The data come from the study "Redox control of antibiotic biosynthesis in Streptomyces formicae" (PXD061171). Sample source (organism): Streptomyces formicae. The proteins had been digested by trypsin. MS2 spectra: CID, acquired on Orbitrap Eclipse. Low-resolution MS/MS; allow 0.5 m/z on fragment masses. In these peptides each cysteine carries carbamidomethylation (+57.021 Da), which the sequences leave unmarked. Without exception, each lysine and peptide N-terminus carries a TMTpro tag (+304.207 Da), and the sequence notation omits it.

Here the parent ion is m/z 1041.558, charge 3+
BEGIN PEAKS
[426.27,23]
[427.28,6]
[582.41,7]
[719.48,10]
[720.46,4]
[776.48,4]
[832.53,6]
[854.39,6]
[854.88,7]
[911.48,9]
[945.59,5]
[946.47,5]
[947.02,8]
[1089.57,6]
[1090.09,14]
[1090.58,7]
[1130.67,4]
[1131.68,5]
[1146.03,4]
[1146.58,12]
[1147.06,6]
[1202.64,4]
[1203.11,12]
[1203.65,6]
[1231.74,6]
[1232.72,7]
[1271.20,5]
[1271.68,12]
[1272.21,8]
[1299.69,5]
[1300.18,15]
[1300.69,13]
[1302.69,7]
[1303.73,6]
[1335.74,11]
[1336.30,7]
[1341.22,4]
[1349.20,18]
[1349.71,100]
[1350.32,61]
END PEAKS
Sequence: ERADEITLCVSELATNALLHGVPPGR
Confidence in the match: high, 90%
Not ruled out: none close
Calculated monoisotopic mass: 3121.6515 Da; Cleavages seen: 11 of 25; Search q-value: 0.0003; From protein: Serine phosphatase RsbU, regulator of sigma subunit (KY5_6159, A0A291QI28); Protein's organism: Streptomyces formicae; Stretches of unproven order: E1-D4, E5-L8, C9-E12, A14-T15, N16-A17, P23-R26
Explained peaks: 1349.71 (b22++) | 426.27 (y4) | 1146.58 (b18++) | 1203.11 (b19++) | 719.48 (y7) | 1232.72 (b8) | 582.41 (y6) | 1302.69 (y13) | 1336.30 (y25-H2O++) | 832.53 (y8) | 854.39 (b12++) | 1303.73 (y13 iso1) | 427.28 (y4 iso1) | 1089.57 (b17++) | 1299.69 (b21++) | 945.59 (y9) | 1271.20 (b20++) | 720.46 (y7 iso1) | 776.48 (b4) | 1130.67 (y11)